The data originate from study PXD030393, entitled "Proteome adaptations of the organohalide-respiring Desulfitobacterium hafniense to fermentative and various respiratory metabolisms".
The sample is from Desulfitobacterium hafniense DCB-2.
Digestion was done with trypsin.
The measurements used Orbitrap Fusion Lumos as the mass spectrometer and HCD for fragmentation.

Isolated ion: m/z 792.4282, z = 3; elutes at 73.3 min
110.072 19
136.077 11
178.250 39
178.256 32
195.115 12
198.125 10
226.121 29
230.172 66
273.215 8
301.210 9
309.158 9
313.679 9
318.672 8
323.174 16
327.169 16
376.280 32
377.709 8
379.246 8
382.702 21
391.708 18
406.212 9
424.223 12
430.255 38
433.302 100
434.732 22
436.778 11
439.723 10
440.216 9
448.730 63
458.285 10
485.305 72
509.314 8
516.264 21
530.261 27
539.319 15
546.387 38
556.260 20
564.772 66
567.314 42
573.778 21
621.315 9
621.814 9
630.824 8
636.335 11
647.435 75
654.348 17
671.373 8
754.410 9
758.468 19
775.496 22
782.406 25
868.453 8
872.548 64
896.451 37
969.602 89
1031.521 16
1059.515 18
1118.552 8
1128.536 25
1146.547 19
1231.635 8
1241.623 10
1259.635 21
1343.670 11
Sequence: [TMT6plex]-AEHSQNYSLM[Oxidation]PPQTIGK[TMT6plex]
Posterior probability: 99%
Modifications: a TMT 6/10/11-plex tag on the N-terminus, oxidation on M10 and a TMT 6/10/11-plex tag on K17 | Formula: C98[13C]8H169N25[15N]2O32S | Error: +11.4 ppm | Intensity explained: 87% | Backbone bonds with an ion: 16 of 16 | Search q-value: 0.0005 | From protein: PEP-utilising protein mobile region (Dhaf_4241, B8FUH8) | Species: Desulfitobacterium hafniense | Measured neutral mass: 2374.263 Da | Residues the ladder does not order: none
Peak labels:
- 110.072: imm H
- 136.077: imm Y
- 195.115: internal PP
- 198.125: internal PQ-CO
- 226.121: internal PQ
- 230.172: intact tag
- 273.215: a1
- 301.210: b1
- 309.158: internal PQT-H2O
- 318.672: b4-H2O^2+
- 323.174: internal PPQ
- 327.169: internal PQT
- 376.280: y1
- 379.246: y5-H2O^2+
- 382.702: b5-H2O^2+
- 391.708: b5^2+
- 424.223: internal PPQT
- 430.255: b2
- 433.302: y2
- 436.778: y6^2+
- 439.723: b6-H2O^2+
- 440.216: b6-NH3^2+
- 448.730: b6^2+
- 485.305: y7^2+
- 530.261: b7^2+
- 539.319: a3
- 546.387: y3
- 564.772: b8-H2O^2+
- 567.314: b3
- 573.778: b8^2+
- 621.315: b9-H2O^2+
- 621.814: b9-H2O^2+ isotope
- 636.335: b4-H2O
- 647.435: y4
- 654.348: b4
- 754.410: a5
- 758.468: y5-NH3
- 775.496: y5
- 782.406: b5
- 868.453: a6
- 872.548: y6
- 896.451: b6
- 969.602: y7
- 1031.521: a7
- 1059.515: b7
- 1118.552: a8
- 1128.536: b8-H2O
- 1146.547: b8
- 1231.635: a9
- 1241.623: b9-H2O
- 1259.635: b9